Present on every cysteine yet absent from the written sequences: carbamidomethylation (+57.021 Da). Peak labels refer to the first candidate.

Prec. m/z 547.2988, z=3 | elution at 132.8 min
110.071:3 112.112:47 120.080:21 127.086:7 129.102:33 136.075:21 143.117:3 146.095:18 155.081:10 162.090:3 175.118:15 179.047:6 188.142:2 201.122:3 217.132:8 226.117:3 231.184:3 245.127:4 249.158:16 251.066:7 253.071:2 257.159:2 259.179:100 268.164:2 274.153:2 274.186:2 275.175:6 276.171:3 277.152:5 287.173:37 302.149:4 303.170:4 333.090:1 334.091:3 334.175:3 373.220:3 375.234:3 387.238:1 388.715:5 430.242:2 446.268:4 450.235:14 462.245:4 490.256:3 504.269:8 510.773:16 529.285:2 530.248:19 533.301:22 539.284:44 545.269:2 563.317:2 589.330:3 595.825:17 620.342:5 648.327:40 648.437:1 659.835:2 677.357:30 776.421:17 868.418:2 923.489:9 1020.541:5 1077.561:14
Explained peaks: y1+ +R 175.12; y2+ +V 274.19; y3+ +T 375.23; y4+ +A 446.27; y5+ +S 533.30; y6+ +D 648.33; y7+ +K 776.42; y7++ 388.72; y8+ +F 923.49; y8++ 462.25; y9+ +P 1020.54; y9++ 510.77; y10+ +G 1077.56; y10++ 539.28; y11++ +L 595.83; y12++ +Y 677.36; b2+ +[+26.0157]-FL 287.17; b3+ +Y 450.24; b4+ +L 563.32; b5+ +G 620.34; y2-NH3+ 257.16; a1+ 146.10; a2+ 259.18; internal GP-CO 127.09; internal GP 155.08; internal TV 201.12; internal PF-CO 217.13; internal PF 245.13; internal LY-CO 249.16; internal LGP 268.16; internal LY 277.15; internal GPF 302.15; internal YLG 334.18; internal PFK 373.22; internal GPFK 430.24; Imm-F 120.08; Imm-Y 136.08
Putative peptide: [+26.0157]-FLYLGPFKDSATVR
Reliability: high
Modified residues: an acetaldehyde adduct on the N-terminus
Monoisotopic mass: 1638.8770 Da
Matched intensity: 75%
Protein match: Cadherin-6 (CDH6, P55285)
Organism: Homo sapiens

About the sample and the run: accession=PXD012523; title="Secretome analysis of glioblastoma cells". Species sampled: Homo sapiens. The study asks which proteins glioblastoma cells secrete under hypoxia in a PERK-dependent way. Conditioned serum-free media from LN308 cells were collected after 72 h under hypoxia or normoxia, with or without the PERK inhibitor GSK2606414, and analysed by label-free shotgun proteomics. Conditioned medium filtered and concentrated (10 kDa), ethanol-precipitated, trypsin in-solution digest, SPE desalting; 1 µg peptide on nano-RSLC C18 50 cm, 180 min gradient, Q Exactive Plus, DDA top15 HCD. Sample details: strain: LN308 glioblastoma cell line; material: conditioned medium (secretome); medium: serum-free DMEM; extract: ethanol-precipitated proteins, tryptic digest. The proteins underwent trypsin digestion. Frag. method: HCD.